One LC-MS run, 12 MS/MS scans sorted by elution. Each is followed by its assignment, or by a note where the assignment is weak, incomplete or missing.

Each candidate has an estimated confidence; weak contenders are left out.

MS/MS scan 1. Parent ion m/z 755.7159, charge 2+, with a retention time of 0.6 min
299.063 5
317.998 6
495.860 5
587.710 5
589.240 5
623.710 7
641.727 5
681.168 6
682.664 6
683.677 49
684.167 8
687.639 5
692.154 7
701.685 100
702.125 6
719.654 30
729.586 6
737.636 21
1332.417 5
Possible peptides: none found

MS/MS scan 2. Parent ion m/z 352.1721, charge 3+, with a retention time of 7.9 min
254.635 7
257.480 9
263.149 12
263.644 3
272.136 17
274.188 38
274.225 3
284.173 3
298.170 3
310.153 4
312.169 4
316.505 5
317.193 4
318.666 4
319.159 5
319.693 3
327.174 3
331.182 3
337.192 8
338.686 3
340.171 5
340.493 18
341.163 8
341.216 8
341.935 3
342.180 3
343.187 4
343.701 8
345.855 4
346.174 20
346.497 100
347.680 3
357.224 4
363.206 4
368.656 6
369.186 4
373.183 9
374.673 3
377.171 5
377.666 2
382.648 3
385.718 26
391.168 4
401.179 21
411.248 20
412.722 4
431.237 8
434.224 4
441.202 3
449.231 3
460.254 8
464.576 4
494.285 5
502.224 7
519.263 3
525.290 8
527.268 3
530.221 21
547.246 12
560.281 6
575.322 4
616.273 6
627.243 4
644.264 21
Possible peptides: no reliable match

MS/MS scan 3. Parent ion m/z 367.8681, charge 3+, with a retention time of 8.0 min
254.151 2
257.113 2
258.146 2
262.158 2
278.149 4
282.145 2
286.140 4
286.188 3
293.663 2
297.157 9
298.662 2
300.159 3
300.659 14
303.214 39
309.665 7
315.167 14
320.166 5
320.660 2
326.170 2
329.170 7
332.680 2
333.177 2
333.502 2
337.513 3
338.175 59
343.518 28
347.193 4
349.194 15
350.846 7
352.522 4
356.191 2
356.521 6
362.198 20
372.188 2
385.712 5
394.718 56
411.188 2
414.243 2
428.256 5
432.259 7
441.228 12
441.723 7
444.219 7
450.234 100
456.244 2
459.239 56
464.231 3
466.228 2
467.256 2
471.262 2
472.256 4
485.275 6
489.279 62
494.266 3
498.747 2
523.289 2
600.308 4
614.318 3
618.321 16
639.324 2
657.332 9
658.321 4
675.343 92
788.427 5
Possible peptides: not identified

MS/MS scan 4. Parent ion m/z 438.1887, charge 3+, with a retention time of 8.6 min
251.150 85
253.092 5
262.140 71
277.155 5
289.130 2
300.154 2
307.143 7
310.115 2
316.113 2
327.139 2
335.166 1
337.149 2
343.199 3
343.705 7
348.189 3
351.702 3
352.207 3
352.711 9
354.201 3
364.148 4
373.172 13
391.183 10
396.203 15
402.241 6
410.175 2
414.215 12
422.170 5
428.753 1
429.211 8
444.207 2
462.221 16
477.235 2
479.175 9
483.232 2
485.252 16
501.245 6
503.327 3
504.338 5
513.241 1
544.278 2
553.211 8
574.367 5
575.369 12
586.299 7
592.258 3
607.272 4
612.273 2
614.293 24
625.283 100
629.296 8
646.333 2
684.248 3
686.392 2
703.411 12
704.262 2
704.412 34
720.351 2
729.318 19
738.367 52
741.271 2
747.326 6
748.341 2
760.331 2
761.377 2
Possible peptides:
  ERTNAGMMDC[+57.0215]K, probability 0.90
Error: +5.5 ppm; Cleavages seen: 7 of 10
Assignments:
mz,ion
553.211,y4
629.296,b6
307.143,y2
501.245,b4
422.170,y3
592.258,y10(2+)
684.248,y5
741.271,y6
483.232,b4-18
760.331,b7
612.273,b6-17
289.130,y2-18
Probable co-eluting peptide: HIYAEDK, charge 2, m/z 438.22; its peaks: b2 251.150, y2 262.140, y3 391.183, b3 414.215, y4 462.221, b4 485.252, b5 614.293, y5 625.283, b6 729.318, y6 738.367

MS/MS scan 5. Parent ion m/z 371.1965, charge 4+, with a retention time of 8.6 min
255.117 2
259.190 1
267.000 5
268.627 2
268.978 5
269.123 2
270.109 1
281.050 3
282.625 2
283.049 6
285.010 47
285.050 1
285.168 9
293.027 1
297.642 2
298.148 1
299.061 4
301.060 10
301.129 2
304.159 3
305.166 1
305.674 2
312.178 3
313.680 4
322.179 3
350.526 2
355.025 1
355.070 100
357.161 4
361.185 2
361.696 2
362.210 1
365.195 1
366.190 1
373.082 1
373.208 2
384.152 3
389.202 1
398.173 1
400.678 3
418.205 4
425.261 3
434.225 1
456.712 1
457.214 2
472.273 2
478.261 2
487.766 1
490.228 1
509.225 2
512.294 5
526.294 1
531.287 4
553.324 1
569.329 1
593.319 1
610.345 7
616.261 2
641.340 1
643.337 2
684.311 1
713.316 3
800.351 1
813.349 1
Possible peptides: unassigned

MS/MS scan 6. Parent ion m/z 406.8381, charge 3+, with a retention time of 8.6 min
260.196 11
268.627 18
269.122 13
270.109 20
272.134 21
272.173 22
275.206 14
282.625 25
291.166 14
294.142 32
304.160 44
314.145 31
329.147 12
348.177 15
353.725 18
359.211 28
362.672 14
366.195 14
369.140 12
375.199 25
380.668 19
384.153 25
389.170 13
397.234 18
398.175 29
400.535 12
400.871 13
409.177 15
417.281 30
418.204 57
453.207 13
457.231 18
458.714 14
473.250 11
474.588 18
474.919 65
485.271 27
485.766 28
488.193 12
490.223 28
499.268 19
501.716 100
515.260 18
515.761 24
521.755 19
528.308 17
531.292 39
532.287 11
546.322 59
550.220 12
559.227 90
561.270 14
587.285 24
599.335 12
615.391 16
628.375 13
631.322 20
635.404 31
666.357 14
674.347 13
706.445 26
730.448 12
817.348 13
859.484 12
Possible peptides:
  TDYDRDYDR, probability 0.60
Assignments:
mz,ion
501.716,y7(2+)
559.227,y8(2+)
272.134,y2-18
362.672,y5(2+)
453.207,y3
550.220,y4-18
Probable co-eluting peptide: KVMGGGTPDEAR, charge 3, m/z 406.54; its peaks: b3 359.211, y3 375.199, b5 473.250, y4 490.223, b7 631.322

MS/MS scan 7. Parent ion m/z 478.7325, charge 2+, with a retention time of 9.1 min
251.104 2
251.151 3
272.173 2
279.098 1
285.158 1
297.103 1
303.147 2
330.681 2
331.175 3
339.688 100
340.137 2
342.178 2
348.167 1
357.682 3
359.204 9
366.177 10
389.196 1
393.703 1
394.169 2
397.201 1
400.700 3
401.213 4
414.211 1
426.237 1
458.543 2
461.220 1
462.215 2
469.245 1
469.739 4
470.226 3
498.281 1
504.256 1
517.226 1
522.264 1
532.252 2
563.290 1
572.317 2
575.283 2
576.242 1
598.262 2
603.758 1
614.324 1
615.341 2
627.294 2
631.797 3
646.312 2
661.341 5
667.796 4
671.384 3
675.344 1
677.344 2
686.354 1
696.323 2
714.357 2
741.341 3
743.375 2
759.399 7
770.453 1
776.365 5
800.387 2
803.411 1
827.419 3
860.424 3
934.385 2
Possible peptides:
  YDYRPSR, probability 0.55
Assignments:
mz,ion
339.688,y5(2+)
359.204,y3
661.341,y5-17
776.365,y6-17
331.175,y5-17(2+)
251.104,a2
532.252,int. DYRP
342.178,y3-17
598.262,b4
330.681,y5-18(2+)
279.098,b2
397.201,y6(2+)
498.281,y4-17
504.256,int. YRPS

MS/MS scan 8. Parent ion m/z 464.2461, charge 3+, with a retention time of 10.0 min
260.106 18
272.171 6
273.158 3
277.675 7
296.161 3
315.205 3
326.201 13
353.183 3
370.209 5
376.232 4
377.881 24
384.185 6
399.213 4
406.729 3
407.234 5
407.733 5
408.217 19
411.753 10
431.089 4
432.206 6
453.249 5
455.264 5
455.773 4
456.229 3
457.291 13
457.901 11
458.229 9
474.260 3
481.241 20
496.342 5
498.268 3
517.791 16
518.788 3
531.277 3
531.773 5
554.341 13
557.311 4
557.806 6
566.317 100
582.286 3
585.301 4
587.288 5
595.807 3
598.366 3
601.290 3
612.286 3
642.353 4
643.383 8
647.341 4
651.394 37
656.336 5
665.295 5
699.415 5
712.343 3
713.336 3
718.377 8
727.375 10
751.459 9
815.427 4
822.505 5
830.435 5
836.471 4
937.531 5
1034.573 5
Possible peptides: none found

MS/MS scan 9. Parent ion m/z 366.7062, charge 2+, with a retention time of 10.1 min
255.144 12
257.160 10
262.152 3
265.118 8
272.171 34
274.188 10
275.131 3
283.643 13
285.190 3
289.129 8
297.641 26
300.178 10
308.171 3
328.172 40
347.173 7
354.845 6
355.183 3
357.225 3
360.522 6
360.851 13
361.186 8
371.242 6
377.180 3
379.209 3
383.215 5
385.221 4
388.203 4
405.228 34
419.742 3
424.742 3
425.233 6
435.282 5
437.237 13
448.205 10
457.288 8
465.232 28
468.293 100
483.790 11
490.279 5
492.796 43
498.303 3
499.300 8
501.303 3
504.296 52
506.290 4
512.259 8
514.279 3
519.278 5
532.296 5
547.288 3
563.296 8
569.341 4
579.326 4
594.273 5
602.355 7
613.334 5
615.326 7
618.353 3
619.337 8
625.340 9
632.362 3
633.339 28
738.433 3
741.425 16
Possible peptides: unassigned
Part of the spectrum fits: RGNHEVMVR, charge 3, m/z 366.53; its peaks: y2 274.188, b3 328.172, y3 405.228, b4 465.232, y4 504.296, b5 594.273, y5 633.339

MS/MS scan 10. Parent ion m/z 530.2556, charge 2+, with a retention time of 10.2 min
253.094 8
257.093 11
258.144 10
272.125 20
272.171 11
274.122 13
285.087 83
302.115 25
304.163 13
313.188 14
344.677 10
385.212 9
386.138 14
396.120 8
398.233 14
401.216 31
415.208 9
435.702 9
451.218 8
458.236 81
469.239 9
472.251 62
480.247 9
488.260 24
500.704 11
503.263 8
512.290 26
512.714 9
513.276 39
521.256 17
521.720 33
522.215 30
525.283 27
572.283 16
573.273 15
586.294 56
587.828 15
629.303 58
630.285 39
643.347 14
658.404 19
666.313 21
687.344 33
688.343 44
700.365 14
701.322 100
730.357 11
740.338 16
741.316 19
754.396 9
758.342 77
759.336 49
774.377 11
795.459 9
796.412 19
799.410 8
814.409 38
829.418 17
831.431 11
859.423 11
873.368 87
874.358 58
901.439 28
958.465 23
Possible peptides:
  TGSLDNPAER, probability 0.99
Error: -2.5 ppm; Cleavages seen: 7 of 9
Assignments:
mz,ion
701.322,y6
472.251,y4
586.294,y5
814.409,y7
901.439,y8
958.465,y9
521.256,precursor-18(2+)
304.163,y2
258.144,int. GSL
451.218,y8(2+)
Probable co-eluting peptide: WDEGNGPER, charge 2, m/z 530.23; its peaks: b2 302.115, y3 401.216, y4 458.236, y5 572.283, y6 629.303, y7 758.342, y8 873.368

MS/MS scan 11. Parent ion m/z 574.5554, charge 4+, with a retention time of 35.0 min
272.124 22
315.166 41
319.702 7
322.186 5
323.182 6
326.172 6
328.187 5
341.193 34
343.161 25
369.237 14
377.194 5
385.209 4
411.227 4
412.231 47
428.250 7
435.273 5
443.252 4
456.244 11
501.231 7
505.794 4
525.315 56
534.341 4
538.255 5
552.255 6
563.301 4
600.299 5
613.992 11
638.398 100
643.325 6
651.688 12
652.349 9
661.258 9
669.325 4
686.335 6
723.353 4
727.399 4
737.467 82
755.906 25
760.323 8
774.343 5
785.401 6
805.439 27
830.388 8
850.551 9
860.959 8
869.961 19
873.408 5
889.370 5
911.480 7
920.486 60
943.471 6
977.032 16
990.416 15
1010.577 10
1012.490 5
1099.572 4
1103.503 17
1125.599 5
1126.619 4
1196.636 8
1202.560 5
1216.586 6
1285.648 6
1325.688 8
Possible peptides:
  AGDVITEVGKEADC[+57.0215]IVLIAHGK, probability 0.99
Error: -0.7 ppm; Cleavages seen: 16 of 21
Assignments:
mz,ion
638.398,y6
737.467,y7
920.486,y17(2+)
525.315,y5
412.231,y4
315.166,a4
341.193,y3
805.439,y15(2+)
343.161,b4
755.906,y14(2+)
272.124,int. GDV
869.961,y16(2+)
977.032,y18(2+)
369.237,y7(2+)
651.688,y18(3+)
613.992,y17(3+)
456.244,b5
1010.577,y9
850.551,y8
1325.688,y12
1196.636,y11
860.959,y16-18(2+)
319.702,y6(2+)
428.250,a5
911.480,y17-18(2+)
686.335,b7
323.182,y3-18
785.401,b8
435.273,int. LIAH
1125.599,y10
322.186,int. IAH
328.187,int. DVI
385.209,int. GDVI
727.399,y13(2+)
1099.572,b11
505.794,y9(2+)
443.252,int. VITE

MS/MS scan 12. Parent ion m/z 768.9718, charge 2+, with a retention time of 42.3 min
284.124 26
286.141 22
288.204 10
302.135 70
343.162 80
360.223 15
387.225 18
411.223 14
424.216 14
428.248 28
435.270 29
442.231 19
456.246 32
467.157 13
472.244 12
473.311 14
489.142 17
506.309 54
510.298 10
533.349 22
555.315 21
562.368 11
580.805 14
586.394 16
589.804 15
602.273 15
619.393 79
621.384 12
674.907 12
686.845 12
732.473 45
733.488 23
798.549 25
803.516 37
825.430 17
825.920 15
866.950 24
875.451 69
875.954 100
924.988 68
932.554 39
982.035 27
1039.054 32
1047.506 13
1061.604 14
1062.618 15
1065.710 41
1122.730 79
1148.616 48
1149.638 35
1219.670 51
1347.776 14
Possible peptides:
  VSDIGPGLLVLLGVGK, probability 0.90
Error: +0.2 ppm; Cleavages seen: 7 of 15
Assignments:
mz,ion
1122.730,y12
302.135,b3
1065.710,y11
284.124,b3-18
798.549,y8
286.141,int. DIG
586.394,y6
360.223,y4
473.311,y5
472.244,b5
Probable co-eluting peptide: GGIDLVTDADKASEEALLAFIR, charge 3, m/z 768.74; its peaks: y2 288.204, b4 343.162, y3 435.270, b5 456.246, y4 506.309, b6 555.315, y5 619.393, y7 803.516, y9 1061.604, y11 1219.670, y12 1347.776

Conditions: The biological material was derived from Myxococcus xanthus. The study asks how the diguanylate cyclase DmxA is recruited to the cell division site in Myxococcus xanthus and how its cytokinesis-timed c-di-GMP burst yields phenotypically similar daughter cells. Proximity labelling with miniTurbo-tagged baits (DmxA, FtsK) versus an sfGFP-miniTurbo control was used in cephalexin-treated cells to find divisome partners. Proteins were digested with trypsin. The spectra come from Orbitrap Exploris 480, and fragmentation was by HCD.